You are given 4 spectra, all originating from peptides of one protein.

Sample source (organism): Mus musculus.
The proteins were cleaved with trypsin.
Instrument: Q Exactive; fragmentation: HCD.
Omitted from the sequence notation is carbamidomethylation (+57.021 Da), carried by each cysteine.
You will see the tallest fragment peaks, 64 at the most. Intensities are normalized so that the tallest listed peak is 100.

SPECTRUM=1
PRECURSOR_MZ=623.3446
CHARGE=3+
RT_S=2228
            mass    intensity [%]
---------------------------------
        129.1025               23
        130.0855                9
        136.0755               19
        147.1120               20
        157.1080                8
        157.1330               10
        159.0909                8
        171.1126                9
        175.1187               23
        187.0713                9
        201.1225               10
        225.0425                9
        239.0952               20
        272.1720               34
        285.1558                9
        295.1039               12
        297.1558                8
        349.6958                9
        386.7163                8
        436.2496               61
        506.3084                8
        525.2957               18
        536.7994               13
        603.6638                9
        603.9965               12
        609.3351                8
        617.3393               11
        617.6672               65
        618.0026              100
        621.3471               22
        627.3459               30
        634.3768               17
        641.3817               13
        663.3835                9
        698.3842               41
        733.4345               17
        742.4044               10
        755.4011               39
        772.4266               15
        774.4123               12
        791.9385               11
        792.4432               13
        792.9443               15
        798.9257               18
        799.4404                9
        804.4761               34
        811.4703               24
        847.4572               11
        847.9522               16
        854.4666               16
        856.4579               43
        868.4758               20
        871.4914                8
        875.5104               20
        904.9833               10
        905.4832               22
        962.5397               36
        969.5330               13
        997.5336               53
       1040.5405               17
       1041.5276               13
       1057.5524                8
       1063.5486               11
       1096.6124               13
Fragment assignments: 175.1187 = y(1); 272.1720 = y(2); 641.3817 = y(5); 772.4266 = y(6); 386.7163 = y(6) 2+; 871.4914 = y(7); 436.2496 = y(7) 2+; 1057.5524 = y(9); 621.3471 = y(11) 2+; 742.4044 = y(13) 2+; 791.9385 = y(14) 2+; 856.4579 = y(15) 2+; 627.3459 = b(5); 698.3842 = b(6); 349.6958 = b(6) 2+; 811.4703 = b(7); 868.4758 = b(8); 997.5336 = b(9); 1096.6124 = b(10); 798.9257 = b(14) 2+; 847.4572 = b(15) 2+; 157.1080 = y(1)-H2O; 525.2957 = y(4)-NH3; 755.4011 = y(6)-NH3; 854.4666 = y(7)-NH3; 1040.5405 = y(9)-NH3; 847.9522 = y(15)-NH3 2+; 609.3351 = b(5)-H2O; 969.5330 = a(9); 617.3393 = p-H2O 3+; 617.6672 = p-NH3 3+; 171.1126 = int LG; 187.0713 = int GE; 618.0026 = p-NH3 3+ iso1; 792.4432 = y(14) 2+ iso1; 792.9443 = y(14) 2+ iso2
Candidates: {"REVLEALGEVMVNRPR": "confident"}

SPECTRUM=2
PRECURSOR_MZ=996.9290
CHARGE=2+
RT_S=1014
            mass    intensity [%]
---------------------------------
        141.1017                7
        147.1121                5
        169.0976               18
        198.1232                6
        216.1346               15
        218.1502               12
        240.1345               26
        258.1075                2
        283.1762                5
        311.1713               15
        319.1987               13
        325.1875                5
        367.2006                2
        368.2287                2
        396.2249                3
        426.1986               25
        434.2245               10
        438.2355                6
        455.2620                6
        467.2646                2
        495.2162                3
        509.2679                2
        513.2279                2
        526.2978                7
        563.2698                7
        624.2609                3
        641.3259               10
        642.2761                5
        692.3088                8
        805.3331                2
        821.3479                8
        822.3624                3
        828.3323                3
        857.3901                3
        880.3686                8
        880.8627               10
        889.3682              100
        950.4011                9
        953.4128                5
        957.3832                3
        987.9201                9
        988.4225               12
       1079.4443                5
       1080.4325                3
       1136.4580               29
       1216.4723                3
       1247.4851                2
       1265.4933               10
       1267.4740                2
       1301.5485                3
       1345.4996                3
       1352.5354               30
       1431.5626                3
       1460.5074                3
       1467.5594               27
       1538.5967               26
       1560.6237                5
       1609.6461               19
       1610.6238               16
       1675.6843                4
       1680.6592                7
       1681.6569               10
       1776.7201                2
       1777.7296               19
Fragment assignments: 147.1121 = y(1); 218.1502 = y(2); 319.1987 = y(3); 434.2245 = y(4); 563.2698 = y(5); 692.3088 = y(6); 821.3479 = y(7); 950.4011 = y(8); 1079.4443 = y(9); 1136.4580 = y(10); 1265.4933 = y(11); 1352.5354 = y(12); 1467.5594 = y(13); 1538.5967 = y(14); 1609.6461 = y(15); 1680.6592 = y(16); 1777.7296 = y(17); 889.3682 = y(17) 2+; 953.4128 = y(18) 2+; 216.1346 = b(2); 455.2620 = b(5); 526.2978 = b(6); 641.3259 = b(7); 857.3901 = b(9); 1301.5485 = b(13); 1247.4851 = y(11)-H2O; 880.3686 = y(17)-H2O 2+; 880.8627 = y(17)-NH3 2+; 198.1232 = b(2)-H2O; 367.2006 = b(4)-NH3; 438.2355 = b(5)-NH3; 509.2679 = b(6)-NH3; 513.2279 = b(11)-H2O 2+; 642.2761 = b(13)-H2O 2+; 987.9201 = p-H2O 2+; 988.4225 = p-NH3 2+; 141.1017 = int PA-CO; 169.0976 = int PA; 240.1345 = int PAA; 258.1075 = int AAD; 311.1713 = int PAAA; 368.2287 = int KPAA; 426.1986 = int PAAAD; 1681.6569 = y(16) iso1
Candidates: {"SKPAAADSEGEEEEEDTAK": "confident"}

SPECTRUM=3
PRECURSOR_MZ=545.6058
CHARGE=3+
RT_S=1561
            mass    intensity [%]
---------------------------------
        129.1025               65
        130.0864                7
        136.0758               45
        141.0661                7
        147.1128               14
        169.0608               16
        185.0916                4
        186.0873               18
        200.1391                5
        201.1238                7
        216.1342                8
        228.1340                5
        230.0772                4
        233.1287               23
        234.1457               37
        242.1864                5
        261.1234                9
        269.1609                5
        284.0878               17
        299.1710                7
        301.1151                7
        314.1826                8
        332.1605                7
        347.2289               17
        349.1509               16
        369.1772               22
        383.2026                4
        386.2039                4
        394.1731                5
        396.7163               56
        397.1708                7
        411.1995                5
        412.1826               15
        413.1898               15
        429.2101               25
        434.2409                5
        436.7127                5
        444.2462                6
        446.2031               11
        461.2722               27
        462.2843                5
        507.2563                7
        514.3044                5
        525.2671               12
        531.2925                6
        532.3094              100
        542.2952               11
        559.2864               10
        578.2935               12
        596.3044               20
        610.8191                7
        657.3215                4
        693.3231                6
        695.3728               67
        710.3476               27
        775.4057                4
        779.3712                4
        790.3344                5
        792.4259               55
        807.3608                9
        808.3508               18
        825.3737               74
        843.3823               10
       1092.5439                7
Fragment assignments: 147.1128 = y(1); 234.1457 = y(2); 347.2289 = y(3); 461.2722 = y(4); 532.3094 = y(5); 695.3728 = y(6); 792.4259 = y(7); 396.7163 = y(7) 2+; 610.8191 = y(11) 2+; 843.3823 = b(8); 129.1025 = y(1)-H2O; 130.0864 = y(1)-NH3; 216.1342 = y(2)-H2O; 444.2462 = y(4)-NH3; 514.3044 = y(5)-H2O; 775.4057 = y(7)-NH3; 169.0608 = b(2)-H2O; 284.0878 = b(3)-H2O; 397.1708 = b(4)-H2O; 525.2671 = b(5)-H2O; 596.3044 = b(6)-H2O; 710.3476 = b(7)-H2O; 825.3737 = b(8)-H2O; 413.1898 = b(8)-H2O 2+; 186.0873 = int AN; 200.1391 = int KA; 201.1238 = int LS; 228.1340 = int NL; 230.0772 = int ND; 233.1287 = int PY-CO; 242.1864 = int LK; 261.1234 = int PY; 299.1710 = int ANL; 301.1151 = int AND; 314.1826 = int KAN; 332.1605 = int PYA; 349.1509 = int YAN; 386.2039 = int ANLS; 429.2101 = int KAND; 446.2031 = int PYAN; 559.2864 = int PYANL; 136.0758 = Y immonium
Candidates: {"EGDLKANDPYANLSK": "confident"}

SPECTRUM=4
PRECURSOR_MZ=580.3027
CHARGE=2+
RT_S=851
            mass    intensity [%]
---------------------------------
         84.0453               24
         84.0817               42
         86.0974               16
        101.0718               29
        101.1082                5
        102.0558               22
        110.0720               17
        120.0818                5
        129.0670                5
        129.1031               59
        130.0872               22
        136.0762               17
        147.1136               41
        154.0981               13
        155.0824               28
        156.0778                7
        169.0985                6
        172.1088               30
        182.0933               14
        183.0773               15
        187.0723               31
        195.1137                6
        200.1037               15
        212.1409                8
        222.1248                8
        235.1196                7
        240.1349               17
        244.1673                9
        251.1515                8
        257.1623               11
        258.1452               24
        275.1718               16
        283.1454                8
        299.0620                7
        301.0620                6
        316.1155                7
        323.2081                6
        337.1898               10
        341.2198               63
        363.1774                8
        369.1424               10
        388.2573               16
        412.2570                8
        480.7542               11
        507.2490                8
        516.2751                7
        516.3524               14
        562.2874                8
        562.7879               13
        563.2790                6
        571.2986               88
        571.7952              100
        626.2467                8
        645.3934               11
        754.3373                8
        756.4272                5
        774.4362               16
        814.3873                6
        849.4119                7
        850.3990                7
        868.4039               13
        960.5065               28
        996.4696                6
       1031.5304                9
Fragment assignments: 147.1136 = y(1); 275.1718 = y(2); 388.2573 = y(3); 516.3524 = y(4); 645.3934 = y(5); 774.4362 = y(6); 960.5065 = y(8); 480.7542 = y(8) 2+; 1031.5304 = y(9); 516.2751 = y(9) 2+; 200.1037 = b(2); 507.2490 = b(9) 2+; 129.1031 = y(1)-H2O; 130.0872 = y(1)-NH3; 257.1623 = y(2)-H2O; 258.1452 = y(2)-NH3; 756.4272 = y(6)-H2O; 182.0933 = b(2)-H2O; 183.0773 = b(2)-NH3; 369.1424 = b(4)-NH3; 626.2467 = b(6)-H2O; 754.3373 = b(7)-H2O; 868.4039 = b(8)-NH3; 996.4696 = b(9)-NH3; 101.0718 = a(1); 172.1088 = a(2); 571.2986 = p-H2O 2+; 571.7952 = p-NH3 2+; 129.0670 = int AG; 187.0723 = int GE; 316.1155 = int GEE; 84.0453 = E-H2O immonium; 84.0817 = K-NH3 immonium; 86.0974 = L/I immonium; 101.1082 = K immonium; 102.0558 = E immonium
Candidates: {"QAGEEEKLQK": "confident"}

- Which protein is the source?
  ATP-binding cassette sub-family F member 1 (Abcf1, Q6P542).

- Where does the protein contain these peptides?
  QAGEEEKLQK (51-60), SKPAAADSEGEEEEEDTAK (187-205), EGDLKANDPYANLSK (233-247), REVLEALGEVMVNRPR (821-836).

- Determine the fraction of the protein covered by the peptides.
  Covered residues: 60/837 (7%).